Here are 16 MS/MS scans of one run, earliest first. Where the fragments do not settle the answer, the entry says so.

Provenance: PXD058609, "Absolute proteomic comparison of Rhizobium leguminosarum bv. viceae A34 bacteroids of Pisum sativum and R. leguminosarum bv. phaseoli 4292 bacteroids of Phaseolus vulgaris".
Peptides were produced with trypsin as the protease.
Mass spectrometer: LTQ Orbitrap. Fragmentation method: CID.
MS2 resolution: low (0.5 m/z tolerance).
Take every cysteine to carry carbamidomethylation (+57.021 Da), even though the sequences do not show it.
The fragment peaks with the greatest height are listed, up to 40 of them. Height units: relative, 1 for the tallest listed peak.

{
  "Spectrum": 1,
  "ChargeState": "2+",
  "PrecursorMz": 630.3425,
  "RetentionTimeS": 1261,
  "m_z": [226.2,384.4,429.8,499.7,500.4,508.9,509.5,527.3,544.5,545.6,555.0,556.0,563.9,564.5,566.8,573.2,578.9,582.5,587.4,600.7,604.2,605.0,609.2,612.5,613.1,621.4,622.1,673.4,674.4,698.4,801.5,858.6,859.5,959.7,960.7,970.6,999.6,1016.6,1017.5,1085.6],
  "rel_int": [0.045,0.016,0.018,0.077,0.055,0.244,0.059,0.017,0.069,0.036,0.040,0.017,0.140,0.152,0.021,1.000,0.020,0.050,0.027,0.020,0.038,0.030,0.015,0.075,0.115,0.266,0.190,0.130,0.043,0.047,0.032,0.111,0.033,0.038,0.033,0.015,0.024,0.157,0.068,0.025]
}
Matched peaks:
m/z 226.2: b(2)-18
m/z 508.9: y(9)^2
m/z 527.3: y(4)-17
m/z 544.5: y(4)
m/z 563.9: y(10)-18^2
m/z 573.2: y(10)^2
m/z 587.4: b(6)
m/z 621.4: parent-18^2
m/z 622.1: parent-17^2
m/z 673.4: y(5)
m/z 674.4: y(5)+i
m/z 698.4: b(7)-18
m/z 801.5: y(6)
m/z 858.6: y(7)
m/z 859.5: y(7)+i
m/z 959.7: y(8)
m/z 999.6: y(9)-17
m/z 1016.6: y(9)
m/z 1017.5: y(9)+i
m/z 1085.6: b(10)
Candidate peptides:
1. DKGTGKEQQIR 0.99
Chemical formula: C51H90N18O19; Calculated monoisotopic mass: 1258.6630 Da; Matched intensity: 75%; From protein: Chaperone protein DnaK (dnaK, O33528); Protein positions: 485-495

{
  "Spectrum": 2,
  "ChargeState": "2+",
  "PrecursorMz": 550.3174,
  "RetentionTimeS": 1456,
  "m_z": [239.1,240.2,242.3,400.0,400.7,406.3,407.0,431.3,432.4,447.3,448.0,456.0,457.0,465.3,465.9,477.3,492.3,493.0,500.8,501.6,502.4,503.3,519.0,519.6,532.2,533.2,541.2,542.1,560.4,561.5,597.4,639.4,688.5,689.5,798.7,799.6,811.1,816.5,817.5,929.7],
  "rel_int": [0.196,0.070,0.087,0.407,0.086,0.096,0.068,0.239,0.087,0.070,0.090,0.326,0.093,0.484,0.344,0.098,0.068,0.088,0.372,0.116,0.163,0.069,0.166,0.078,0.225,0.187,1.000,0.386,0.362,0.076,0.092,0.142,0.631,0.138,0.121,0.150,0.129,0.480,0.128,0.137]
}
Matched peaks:
m/z 431.3: y(3)
m/z 432.4: y(3)+i
m/z 465.3: y(7)^2
m/z 500.8: y(8)^2
m/z 541.2: parent-18^2
m/z 560.4: y(4)
m/z 561.5: y(4)+i
m/z 688.5: y(5)
m/z 689.5: y(5)+i
m/z 799.6: y(6)-17
m/z 816.5: y(6)
m/z 817.5: y(6)+i
m/z 929.7: y(7)
Candidate peptides:
1. VAIQKEQQR 0.95
Chemical formula: C46H82N16O15; Calculated monoisotopic mass: 1098.6146 Da; Matched intensity: 51%; From protein: Lytic murein transglycosylase (E0H31_25185, A0A8G2IUH9); Protein positions: 380-388

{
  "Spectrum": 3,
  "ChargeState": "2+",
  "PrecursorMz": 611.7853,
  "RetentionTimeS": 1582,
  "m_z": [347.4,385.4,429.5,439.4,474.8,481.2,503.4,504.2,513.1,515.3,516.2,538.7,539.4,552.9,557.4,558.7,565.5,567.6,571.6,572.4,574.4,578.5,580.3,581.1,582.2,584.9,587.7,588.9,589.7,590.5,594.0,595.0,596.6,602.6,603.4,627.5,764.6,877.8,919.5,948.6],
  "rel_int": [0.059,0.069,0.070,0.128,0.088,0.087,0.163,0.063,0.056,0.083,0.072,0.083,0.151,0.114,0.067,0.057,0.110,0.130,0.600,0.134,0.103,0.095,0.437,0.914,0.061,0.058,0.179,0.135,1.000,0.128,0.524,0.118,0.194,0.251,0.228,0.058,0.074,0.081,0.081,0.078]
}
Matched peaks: none
Candidate peptides: no confident match

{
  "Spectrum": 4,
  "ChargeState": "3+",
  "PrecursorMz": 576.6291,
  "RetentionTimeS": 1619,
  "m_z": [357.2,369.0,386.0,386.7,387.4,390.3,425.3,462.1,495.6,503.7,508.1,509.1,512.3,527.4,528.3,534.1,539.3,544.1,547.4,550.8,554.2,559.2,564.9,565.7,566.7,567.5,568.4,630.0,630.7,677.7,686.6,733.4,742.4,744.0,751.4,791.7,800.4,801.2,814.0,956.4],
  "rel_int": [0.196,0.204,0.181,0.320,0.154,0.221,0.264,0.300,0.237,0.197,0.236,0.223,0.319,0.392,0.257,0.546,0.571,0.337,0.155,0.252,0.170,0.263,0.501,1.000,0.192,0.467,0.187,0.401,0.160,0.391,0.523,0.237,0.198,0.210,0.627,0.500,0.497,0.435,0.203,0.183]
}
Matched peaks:
m/z 357.2: b(3) or b(6)^2
m/z 386.7: y(7)^2
m/z 390.3: y(3)
m/z 508.1: y(9)^2
m/z 527.4: y(4)
m/z 539.3: y(14)^3
m/z 550.8: b(10)^2
m/z 565.7: y(10)^2
m/z 630.0: y(11)^2
m/z 686.6: y(12)^2
m/z 751.4: y(13)^2
m/z 791.7: b(14)^2
m/z 956.4: b(8)
Candidate peptides:
1. LNEIKDNEGSTHSRK 0.99
Chemical formula: C70H118N24O27; Calculated monoisotopic mass: 1726.8598 Da; Matched intensity: 42%; From protein: Large ribosomal subunit protein uL15 (rplO, B5ZYV4); Protein positions: 3-17

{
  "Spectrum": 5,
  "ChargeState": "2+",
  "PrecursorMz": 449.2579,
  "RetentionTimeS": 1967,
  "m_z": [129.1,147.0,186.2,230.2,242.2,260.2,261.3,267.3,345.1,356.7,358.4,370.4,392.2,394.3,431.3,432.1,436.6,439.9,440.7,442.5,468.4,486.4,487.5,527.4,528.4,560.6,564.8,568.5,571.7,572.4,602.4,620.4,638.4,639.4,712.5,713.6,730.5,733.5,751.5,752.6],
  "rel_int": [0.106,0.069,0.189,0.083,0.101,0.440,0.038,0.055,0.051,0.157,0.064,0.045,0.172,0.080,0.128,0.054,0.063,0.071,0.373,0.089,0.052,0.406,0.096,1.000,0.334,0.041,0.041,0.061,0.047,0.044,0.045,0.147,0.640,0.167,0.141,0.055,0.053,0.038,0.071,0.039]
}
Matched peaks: none
Candidate peptides: no confident match

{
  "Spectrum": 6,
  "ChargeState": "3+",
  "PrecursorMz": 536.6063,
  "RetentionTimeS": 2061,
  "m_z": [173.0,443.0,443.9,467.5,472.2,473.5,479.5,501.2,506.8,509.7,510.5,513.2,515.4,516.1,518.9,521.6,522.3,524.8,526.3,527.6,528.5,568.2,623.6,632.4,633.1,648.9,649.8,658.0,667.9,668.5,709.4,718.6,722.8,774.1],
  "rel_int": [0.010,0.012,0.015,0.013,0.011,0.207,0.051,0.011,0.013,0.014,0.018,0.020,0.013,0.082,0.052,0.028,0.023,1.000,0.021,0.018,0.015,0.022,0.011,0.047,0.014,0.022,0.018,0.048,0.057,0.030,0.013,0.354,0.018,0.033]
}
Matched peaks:
m/z 473.5: y(12)-18^3
m/z 479.5: y(12)^3
m/z 513.2: y(13)^3
m/z 516.1: y(8)-17^2
m/z 524.8: y(8)^2
m/z 568.2: y(9)^2
m/z 632.4: y(10)^2
m/z 718.6: y(12)^2
Candidate peptides:
1. ATTAESETAERWKK 0.80

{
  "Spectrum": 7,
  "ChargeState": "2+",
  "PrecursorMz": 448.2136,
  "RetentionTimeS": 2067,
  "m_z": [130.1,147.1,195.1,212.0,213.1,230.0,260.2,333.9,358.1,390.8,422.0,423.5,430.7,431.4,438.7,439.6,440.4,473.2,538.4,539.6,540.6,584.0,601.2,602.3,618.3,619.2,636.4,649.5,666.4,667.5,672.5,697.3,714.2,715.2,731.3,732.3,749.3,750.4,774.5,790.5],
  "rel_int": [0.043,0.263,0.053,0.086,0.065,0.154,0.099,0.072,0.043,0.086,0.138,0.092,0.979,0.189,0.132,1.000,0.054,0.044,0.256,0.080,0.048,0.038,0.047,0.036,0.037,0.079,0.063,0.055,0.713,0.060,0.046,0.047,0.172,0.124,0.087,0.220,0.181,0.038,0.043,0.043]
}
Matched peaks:
m/z 130.1: y(1)-17
m/z 147.1: y(1)
m/z 212.0: b(2)-18
m/z 230.0: b(2)
m/z 260.2: y(2)
m/z 333.9: y(5)^2
m/z 358.1: b(3)
m/z 390.8: y(6)^2
m/z 439.6: parent-18^2
m/z 473.2: b(4)
m/z 538.4: y(4)
m/z 618.3: b(5)-18
m/z 619.2: b(5)-17
m/z 666.4: y(5)
m/z 667.5: y(5)+i
m/z 731.3: b(6)-18
m/z 732.3: b(6)-17
m/z 749.3: b(6)
m/z 750.4: b(6)+i
Candidate peptides:
1. DNQDYIK 0.95
Chemical formula: C38H58N10O15; Calculated monoisotopic mass: 894.4083 Da; Matched intensity: 58%; From protein: Alkaline phosphatase (E0H31_11360, A0A8G2J233); Protein positions: 294-300

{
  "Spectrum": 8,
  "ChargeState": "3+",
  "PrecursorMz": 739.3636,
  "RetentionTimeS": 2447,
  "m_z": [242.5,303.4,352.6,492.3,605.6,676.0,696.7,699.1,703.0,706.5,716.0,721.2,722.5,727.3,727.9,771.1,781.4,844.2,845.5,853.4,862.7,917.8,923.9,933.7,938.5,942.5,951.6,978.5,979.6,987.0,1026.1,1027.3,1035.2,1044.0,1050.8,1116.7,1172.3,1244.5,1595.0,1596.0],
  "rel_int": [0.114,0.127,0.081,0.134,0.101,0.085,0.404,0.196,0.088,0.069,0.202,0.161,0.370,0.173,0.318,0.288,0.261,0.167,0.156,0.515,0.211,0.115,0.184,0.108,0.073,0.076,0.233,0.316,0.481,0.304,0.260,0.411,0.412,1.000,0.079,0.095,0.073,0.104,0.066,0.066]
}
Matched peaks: none
Candidate peptides: no reliable match

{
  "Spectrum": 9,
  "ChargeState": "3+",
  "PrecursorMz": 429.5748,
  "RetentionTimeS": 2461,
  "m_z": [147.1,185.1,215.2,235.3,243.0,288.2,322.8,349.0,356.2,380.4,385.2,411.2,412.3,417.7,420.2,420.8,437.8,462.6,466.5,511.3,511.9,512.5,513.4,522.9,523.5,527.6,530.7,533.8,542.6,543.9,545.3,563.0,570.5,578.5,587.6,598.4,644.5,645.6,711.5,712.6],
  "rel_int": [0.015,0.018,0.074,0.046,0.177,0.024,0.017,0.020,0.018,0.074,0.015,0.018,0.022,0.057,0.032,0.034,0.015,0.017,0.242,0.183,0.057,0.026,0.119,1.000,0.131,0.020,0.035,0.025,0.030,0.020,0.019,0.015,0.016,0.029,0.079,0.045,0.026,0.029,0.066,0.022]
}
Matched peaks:
m/z 215.2: a(2)
m/z 243.0: b(2)
m/z 380.4: y(7)^2
m/z 466.5: y(9)^2
m/z 511.3: b(5)-17
m/z 522.9: y(10)^2
m/z 587.6: y(11)^2
Candidate peptides:
1. IEIGDGKAQVTR 0.85
Chemical formula: C54H95N17O19; Calculated monoisotopic mass: 1285.6990 Da; Matched intensity: 62%

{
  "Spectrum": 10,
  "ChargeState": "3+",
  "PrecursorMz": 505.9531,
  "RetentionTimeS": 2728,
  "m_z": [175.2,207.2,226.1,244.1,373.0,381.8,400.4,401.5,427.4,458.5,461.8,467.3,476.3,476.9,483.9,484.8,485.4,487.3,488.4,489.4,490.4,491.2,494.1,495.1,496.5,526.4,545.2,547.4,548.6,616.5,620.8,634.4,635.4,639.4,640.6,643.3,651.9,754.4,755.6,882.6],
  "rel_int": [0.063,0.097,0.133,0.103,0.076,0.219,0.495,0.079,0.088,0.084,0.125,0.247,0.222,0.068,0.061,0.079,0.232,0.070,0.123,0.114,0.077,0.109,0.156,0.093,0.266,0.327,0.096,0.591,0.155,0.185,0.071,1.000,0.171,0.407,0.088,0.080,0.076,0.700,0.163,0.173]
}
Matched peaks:
m/z 175.2: y(1)
m/z 381.8: y(7)^2
m/z 400.4: y(4)
m/z 401.5: y(4)+i
m/z 427.4: b(4)
m/z 476.3: b(9)-18^2
m/z 485.4: b(9)^2
m/z 526.4: b(5)
m/z 545.2: y(10)^2
m/z 547.4: y(5)
m/z 634.4: y(6)
m/z 635.4: y(6)+i
m/z 639.4: b(6)
m/z 640.6: b(6)+i
m/z 651.9: y(12)^2
m/z 754.4: b(7)
m/z 755.6: b(7)+i
m/z 882.6: b(8)
Candidate peptides:
1. GRNVVIDKSFGAPR 0.98
Chemical formula: C66H110N22O19; Calculated monoisotopic mass: 1514.8318 Da; Matched intensity: 67%

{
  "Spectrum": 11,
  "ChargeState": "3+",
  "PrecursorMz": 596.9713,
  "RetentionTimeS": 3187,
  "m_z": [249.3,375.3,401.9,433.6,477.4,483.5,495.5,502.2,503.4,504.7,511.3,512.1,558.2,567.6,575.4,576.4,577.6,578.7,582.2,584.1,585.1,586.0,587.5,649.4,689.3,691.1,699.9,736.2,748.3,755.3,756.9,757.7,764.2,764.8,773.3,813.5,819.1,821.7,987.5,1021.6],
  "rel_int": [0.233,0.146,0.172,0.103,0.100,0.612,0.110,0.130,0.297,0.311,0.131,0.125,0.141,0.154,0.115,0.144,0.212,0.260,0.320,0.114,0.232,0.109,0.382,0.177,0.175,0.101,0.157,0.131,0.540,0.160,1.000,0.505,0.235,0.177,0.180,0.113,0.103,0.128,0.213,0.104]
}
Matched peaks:
m/z 249.3: a(2)
m/z 375.3: y(3)
m/z 401.9: y(7)^2
m/z 433.6: y(12)^3
m/z 502.2: y(9)^2
m/z 503.4: y(4)
m/z 577.6: b(11)-18^2
m/z 649.4: y(12)^2
m/z 689.3: y(6)
m/z 699.9: y(13)^2
m/z 756.9: y(14)^2
m/z 773.3: b(14)^2
m/z 987.5: b(9)
Candidate peptides:
1. YINTHSAAEIADKMPK 0.99
Chemical formula: C78H125N21O25S; Calculated monoisotopic mass: 1787.8876 Da; Matched intensity: 36%

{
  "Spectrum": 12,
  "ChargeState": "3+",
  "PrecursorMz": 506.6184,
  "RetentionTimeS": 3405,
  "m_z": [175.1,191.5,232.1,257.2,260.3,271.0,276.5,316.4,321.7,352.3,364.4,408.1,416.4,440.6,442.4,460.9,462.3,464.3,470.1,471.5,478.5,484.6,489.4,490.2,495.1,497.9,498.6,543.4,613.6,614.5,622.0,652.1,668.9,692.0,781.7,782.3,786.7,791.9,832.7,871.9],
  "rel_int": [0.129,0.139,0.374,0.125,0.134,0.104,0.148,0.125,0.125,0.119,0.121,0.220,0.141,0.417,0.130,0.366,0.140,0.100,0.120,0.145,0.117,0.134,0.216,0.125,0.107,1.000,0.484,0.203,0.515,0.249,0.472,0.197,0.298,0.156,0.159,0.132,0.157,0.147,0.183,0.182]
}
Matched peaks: none
Candidate peptides: no peptide assigned

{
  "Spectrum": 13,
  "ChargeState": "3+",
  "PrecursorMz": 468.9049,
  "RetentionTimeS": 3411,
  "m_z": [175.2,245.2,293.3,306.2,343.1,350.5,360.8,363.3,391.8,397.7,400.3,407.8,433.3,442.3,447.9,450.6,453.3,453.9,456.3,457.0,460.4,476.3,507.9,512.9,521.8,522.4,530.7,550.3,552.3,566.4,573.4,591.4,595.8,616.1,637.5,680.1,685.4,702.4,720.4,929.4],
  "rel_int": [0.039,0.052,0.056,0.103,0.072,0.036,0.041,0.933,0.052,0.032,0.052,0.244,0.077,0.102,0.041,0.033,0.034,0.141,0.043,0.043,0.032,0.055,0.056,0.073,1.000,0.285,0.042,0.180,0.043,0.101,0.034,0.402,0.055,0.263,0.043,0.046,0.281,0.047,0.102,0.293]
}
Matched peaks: none
Candidate peptides: unidentified

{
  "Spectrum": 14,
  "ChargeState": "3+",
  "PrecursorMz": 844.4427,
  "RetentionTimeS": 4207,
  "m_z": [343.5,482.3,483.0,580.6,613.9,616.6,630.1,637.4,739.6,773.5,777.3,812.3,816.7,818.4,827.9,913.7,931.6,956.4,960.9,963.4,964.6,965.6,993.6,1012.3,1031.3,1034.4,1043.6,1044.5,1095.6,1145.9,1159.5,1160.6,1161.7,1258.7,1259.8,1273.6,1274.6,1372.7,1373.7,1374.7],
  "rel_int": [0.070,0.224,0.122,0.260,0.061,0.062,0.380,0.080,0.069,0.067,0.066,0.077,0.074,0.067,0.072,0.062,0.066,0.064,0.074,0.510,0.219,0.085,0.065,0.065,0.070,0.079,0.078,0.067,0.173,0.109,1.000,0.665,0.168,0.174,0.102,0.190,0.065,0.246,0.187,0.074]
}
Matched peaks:
m/z 482.3: y(8)^2
m/z 580.6: y(10)^2 or b(10)^2
m/z 630.1: y(11)^2
m/z 637.4: b(11)^2
m/z 818.4: b(7)
m/z 963.4: y(8)
m/z 964.6: y(8)+i
m/z 1159.5: y(10)
m/z 1258.7: y(11)
m/z 1259.8: y(11)+i
m/z 1273.6: b(11)
m/z 1274.6: b(11)+i
m/z 1372.7: b(12)
m/z 1373.7: b(12)+i
Candidate peptides:
1. TLKEFAQNDLIVPVPMTDDEKK 0.90
Chemical formula: C112H183N27O37S; Calculated monoisotopic mass: 2530.2989 Da; Matched intensity: 58%

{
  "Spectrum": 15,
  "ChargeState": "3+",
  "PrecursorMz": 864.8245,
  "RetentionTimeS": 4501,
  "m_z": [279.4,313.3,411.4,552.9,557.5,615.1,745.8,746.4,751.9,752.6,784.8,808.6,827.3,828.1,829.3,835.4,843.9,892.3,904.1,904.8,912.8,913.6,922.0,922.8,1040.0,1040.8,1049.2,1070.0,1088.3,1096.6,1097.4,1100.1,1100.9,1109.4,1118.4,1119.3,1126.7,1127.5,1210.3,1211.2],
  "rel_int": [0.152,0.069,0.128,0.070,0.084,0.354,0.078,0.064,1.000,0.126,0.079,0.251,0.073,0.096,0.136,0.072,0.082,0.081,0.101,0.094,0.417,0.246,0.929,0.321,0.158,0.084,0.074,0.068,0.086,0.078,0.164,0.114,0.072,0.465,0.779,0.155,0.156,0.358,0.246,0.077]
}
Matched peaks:
m/z 279.4: y(4)^2
m/z 552.9: y(15)^3
m/z 557.5: y(4)
m/z 615.1: y(17)^3 or y(11)^2
m/z 751.9: y(21)^3
m/z 784.8: y(22)^3
m/z 808.6: b(9)
m/z 827.3: y(24)^3
m/z 912.8: y(17)-18^2
m/z 922.0: y(17)^2
m/z 1126.7: y(21)^2
Candidate peptides:
1. IGAVPVVDGEGRLTGIVTEGDLLRR 0.85
Chemical formula: C112H194N34O36; Calculated monoisotopic mass: 2591.4395 Da; Matched intensity: 43%; From protein: CBS domain family protein (DLJ82_6260, A0A2Z4YSG8); Protein positions: 32-56

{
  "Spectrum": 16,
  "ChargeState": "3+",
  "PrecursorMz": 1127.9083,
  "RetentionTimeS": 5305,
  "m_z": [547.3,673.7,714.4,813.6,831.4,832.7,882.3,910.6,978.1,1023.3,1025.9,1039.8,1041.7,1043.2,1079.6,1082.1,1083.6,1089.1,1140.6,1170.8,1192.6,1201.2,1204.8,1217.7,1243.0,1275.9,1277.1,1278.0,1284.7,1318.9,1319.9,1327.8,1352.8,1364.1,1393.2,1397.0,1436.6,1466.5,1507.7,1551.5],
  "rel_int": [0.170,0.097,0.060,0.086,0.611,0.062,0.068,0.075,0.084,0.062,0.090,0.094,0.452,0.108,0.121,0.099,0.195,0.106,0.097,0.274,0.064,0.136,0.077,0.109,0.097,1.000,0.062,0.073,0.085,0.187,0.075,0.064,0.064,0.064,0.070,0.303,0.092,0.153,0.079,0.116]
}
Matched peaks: none
Candidate peptides: no reliable match